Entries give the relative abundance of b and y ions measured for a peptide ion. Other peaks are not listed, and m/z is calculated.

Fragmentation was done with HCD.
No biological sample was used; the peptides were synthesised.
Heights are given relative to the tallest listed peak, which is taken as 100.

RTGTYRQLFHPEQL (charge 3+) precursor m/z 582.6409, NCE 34
132.102 3 y1
260.160 8 y2
315.178 1 b3
368.198 4 b6++
389.203 1 y3
416.225 2 b4
432.228 3 b7++
486.256 9 y4
488.770 5 b8++
562.304 27 b9++
579.289 1 b5
623.315 2 y5
630.833 100 b10++
679.360 2 b11++
743.881 17 b12++
744.883 3 y12++
807.910 1 b13++
863.448 1 b7
1123.601 2 b9

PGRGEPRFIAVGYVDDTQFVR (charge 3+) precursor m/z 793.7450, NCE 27
175.119 25 y1
311.183 6 b3
375.704 12 b7++
449.238 5 b8++
497.247 71 b5
505.780 4 b9++
541.299 6 b10++
590.833 7 b11++
650.362 52 y5
700.875 8 b13++
750.401 7 b7
750.410 7 b14++
765.389 31 y6
807.923 49 b15++
865.436 71 b16++
880.416 17 y7
915.960 5 b17++
941.994 100 y16++
979.484 9 y8
979.990 10 b18++
1035.026 11 y18++
1053.524 14 b19++
1103.058 12 b20++
1142.548 4 y9
1199.569 10 y10
1298.638 3 y11

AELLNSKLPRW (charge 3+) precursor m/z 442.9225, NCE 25
201.087 24 b2
205.097 12 y1
314.171 3 b3
361.198 1 y2
393.735 1 y6++
450.756 15 y7++
458.251 11 y3
507.298 24 y8++
563.840 100 y9++
571.335 8 y4
628.362 27 y10++
699.430 4 y5
786.462 5 y6
900.505 7 y7